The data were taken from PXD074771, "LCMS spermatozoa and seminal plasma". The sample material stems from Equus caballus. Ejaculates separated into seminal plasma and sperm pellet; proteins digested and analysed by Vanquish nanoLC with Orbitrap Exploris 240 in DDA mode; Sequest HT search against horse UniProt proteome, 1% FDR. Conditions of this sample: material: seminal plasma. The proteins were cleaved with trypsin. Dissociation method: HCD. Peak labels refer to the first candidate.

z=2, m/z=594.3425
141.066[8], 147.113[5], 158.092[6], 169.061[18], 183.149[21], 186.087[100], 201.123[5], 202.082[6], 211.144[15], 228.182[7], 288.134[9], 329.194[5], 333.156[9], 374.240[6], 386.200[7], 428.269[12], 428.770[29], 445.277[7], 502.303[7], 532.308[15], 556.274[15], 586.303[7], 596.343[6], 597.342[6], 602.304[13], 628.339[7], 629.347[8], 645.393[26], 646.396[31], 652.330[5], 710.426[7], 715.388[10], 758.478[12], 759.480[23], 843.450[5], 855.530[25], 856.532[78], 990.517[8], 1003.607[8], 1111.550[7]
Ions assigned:
mz,ion
147.11,y1
158.09,a2
169.06,b2-NH3
186.09,b2
333.16,b3
374.24,y3
428.27,y8 2+
445.28,y4
532.31,y5
596.34,internal-PILSAN
645.39,y6
758.48,y7
855.53,y8
Candidates: {"ANFPILSANIK": "secure, 99%"}
Molecular formula: C55H90N14O15
Theoretical neutral mass: 1186.6710 Da
Mass error: -0.5 ppm
Protein: 5'-nucleotidase (NT5E, A0A3Q2H8Y8)
Location: 306-316
Protein's organism: Equus caballus
Looks chimeric with: QAFQIGSPWR [z=2] - y5 602.30, y6 715.39, y7 843.45, y8 990.52